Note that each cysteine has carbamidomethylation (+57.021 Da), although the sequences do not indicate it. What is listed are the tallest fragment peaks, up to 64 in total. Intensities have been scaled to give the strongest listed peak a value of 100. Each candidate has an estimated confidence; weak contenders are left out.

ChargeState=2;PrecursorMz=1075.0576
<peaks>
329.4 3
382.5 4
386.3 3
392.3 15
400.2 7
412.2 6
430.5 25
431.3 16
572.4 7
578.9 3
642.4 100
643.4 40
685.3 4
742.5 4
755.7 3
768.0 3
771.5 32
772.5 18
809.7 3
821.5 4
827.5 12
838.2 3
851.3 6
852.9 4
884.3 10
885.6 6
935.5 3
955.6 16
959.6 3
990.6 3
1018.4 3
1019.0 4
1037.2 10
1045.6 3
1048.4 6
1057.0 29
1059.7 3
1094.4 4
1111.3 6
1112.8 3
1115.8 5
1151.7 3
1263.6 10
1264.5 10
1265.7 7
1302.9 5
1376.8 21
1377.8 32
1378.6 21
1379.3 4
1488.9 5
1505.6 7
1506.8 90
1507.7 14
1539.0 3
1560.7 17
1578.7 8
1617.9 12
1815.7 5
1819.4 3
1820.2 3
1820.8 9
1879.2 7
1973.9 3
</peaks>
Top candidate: no peptide assigned
Neutral mass: 2148.101 Da

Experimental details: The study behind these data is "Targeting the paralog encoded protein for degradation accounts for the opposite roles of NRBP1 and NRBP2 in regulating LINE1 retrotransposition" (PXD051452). This sample is of Homo sapiens origin. The study asks how the paralogous pseudokinases NRBP1 and NRBP2 regulate LINE1 retrotransposition. Endogenous NRBP1/2 was immunoprecipitated from MCF-7 cells with an antibody recognising both proteins and compared with a normal rabbit IgG control, in three replicates, to define the interactome. Sample details: strain: MCF-7; material: cells; extract: immunoprecipitate, in-gel trypsin digest. Enzymatic digestion was performed using trypsin. Fragment m/z values are accurate only to about 0.5.